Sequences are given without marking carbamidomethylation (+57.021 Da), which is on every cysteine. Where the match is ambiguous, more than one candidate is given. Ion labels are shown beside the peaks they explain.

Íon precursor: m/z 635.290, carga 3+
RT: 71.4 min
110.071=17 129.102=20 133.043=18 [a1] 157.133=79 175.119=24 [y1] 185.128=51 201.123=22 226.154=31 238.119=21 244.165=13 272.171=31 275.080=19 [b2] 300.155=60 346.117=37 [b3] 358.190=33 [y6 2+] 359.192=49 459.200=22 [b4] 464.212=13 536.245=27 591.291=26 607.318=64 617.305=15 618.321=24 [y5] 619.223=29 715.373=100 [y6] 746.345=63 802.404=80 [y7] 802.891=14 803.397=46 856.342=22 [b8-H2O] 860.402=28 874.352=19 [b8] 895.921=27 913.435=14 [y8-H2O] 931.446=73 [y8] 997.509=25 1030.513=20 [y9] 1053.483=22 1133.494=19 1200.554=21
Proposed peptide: CNAICPGTVESPSLQDR
ID confidence: confident, 99%
Molecular formula: C76H126N24O29S2; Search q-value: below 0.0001; Observed mass: 1902.848 Da; Order taken from the database: C1-N2, C5-T8, S13-D16
Further peaks fit a co-eluting peptide: LADLPGHFSYSTQQPKD/3 at m/z 635.31, with 185.128 -> b2; 300.155 -> b3; 359.192 -> y3; 1053.483 -> y9; 1200.554 -> y10

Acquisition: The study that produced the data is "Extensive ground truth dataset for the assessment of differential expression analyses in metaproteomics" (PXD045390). The peptides result from digestion with trypsin. Spectra were acquired by HCD fragmentation; the instrument was Orbitrap Exploris 480.